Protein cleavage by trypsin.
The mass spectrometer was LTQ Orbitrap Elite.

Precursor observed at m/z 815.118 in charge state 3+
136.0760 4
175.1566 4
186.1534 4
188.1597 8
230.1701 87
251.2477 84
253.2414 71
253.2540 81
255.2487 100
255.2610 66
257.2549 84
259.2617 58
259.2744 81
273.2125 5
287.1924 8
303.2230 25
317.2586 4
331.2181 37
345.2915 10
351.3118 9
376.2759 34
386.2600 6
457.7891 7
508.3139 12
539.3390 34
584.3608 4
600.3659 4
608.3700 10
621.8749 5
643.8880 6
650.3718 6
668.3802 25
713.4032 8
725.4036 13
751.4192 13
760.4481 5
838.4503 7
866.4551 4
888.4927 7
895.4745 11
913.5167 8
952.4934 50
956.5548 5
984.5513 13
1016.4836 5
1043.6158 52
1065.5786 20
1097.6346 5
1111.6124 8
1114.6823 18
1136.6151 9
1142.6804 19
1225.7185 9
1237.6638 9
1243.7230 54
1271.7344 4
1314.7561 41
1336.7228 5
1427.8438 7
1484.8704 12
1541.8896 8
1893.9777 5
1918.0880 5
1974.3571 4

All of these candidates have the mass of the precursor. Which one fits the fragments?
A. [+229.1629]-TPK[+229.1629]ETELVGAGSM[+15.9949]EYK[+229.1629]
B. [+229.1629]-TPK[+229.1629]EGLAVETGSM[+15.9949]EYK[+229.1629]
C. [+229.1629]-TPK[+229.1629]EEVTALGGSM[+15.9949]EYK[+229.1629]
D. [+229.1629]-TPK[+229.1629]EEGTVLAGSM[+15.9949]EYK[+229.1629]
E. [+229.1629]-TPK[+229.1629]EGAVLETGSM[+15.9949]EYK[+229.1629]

Answer: C
b and y ion matches: 9 for A, 8 for B, 14 for C, 9 for D and 8 for E.

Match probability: 99%
Peak labels: 376.2759 (y1 +K[+229.1629]), 539.3390 (y2 +Y), 668.3802 (y3 +E), 1016.4836 (y7), 331.2181 (b1 +[+229.1629]-T), 457.7891 (b4++ +PK[+229.1629]E), 1043.6158 (b5 +E), 1142.6804 (b6 +V), 1243.7230 (b7 +T), 1314.7561 (b8 +A), 1427.8438 (b9 +L), 1484.8704 (b10 +G), 1541.8896 (b11 +G), 888.4927 (b13++ +SM[+15.9949]), 650.3718 (y3-H2O), 751.4192 (y4-CH4SO), 838.4503 (y5-CH4SO), 895.4745 (y6-CH4SO), 952.4934 (y7-CH4SO), 1065.5786 (y8-CH4SO), 1136.6151 (y9-CH4SO), 1237.6638 (y10-CH4SO), 1336.7228 (y11-CH4SO), 1225.7185 (b7-H2O), 303.2230 (a1), 1114.6823 (a6), 584.3608 (int(PK[+229.1629]E)), 713.4032 (int(PK[+229.1629]EE)), 913.5167 (int(PK[+229.1629]EEVT)), 136.0760 (immonium Y), 230.1701 (whole tag)